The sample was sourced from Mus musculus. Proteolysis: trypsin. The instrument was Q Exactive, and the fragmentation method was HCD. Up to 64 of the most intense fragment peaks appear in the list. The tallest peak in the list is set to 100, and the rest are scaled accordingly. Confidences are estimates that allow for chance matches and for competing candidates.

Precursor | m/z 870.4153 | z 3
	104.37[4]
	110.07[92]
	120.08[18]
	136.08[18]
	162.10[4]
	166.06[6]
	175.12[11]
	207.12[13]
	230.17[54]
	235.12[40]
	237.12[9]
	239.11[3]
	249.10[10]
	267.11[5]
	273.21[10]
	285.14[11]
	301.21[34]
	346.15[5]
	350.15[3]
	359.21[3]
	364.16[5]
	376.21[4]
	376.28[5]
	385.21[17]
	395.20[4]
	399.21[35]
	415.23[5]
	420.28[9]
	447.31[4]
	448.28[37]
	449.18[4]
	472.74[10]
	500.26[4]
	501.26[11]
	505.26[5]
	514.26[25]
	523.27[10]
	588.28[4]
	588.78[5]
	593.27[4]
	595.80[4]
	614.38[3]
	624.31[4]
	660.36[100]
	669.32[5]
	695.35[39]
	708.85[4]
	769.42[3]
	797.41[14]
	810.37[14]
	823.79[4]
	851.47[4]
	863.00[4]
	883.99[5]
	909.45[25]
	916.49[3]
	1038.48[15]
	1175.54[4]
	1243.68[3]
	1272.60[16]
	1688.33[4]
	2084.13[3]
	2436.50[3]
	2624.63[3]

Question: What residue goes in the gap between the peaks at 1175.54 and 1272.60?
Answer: Peak-to-peak difference 97.06; matches proline (P), residue mass 97.05.

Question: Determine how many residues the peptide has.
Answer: Residue count: 20.

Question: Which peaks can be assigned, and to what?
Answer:
175.12: y1
395.20: y3
523.27: y4
624.31: y5
695.35: y6
810.37: y7
909.45: y8
1038.48: y9
1175.54: y10
588.28: y10(2+)
1272.60: y11
301.21: b1
448.28: b2
660.36: b4
797.41: b5
399.21: b5(2+)
472.74: b6(2+)
669.32: b9(2+)
514.26: b7-H2O(2+)
595.80: b8-H2O(2+)
708.85: b10-H2O(2+)
273.21: a1
420.28: a2
769.42: a5
207.12: int PH-CO
235.12: int PH
239.11: int HE-CO
249.10: int HE-H2O
267.11: int HE
285.14: int HF
346.15: int EPH-H2O
350.15: int PDH
364.16: int EPH
110.07: imm(H)
120.08: imm(F)
136.08: imm(Y)
230.17: intact tag
588.78: y10(2+) iso1

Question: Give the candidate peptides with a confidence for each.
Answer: {"[TMT6plex]-AFPDHFTYEPHEVDATQGYR": "very strong"}